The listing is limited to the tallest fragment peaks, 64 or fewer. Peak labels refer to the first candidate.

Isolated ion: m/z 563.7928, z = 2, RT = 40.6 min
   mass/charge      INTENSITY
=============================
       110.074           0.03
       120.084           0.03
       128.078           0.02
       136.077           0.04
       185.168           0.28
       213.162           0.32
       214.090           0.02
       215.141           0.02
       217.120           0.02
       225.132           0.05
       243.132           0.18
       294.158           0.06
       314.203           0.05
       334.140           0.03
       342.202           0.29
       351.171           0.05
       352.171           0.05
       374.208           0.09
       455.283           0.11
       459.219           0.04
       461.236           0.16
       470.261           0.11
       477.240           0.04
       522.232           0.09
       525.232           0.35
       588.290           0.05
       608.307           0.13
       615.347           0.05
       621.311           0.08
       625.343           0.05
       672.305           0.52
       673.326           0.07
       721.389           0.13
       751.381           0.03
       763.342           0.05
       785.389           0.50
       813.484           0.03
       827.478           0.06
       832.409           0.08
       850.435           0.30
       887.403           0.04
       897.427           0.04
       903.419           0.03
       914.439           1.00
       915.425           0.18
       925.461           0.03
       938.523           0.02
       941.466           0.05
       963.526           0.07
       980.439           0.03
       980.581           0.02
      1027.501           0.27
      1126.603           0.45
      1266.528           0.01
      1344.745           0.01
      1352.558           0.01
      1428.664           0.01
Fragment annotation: 120.084: imm(F) | 185.168: a2 | 213.162: b2 | 314.203: a3 | 334.140: y3-NH3 | 342.202: b3 | 351.171: y3 | 455.283: b4 | 461.236: y5-CH4SO | 477.240: int. ELFS | 525.232: y5 | 608.307: y6-CH4SO | 672.305: y6 | 721.389: y7-CH4SO | 785.389: y7 | 850.435: y8-CH4SO | 914.439: y8 | 1027.501: y9
Proposed peptide: VLELFSSGM[+15.9949]K
Est. probability: 99%
Other candidates: nothing close
Modifications: oxidation on M9; Calculated mass: 1125.5740 Da; Backbone bonds with an ion: 6 of 9; Neutral mass: 1125.571 Da; Residues the ladder does not order: G8-K10

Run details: Proteolysis: trypsin.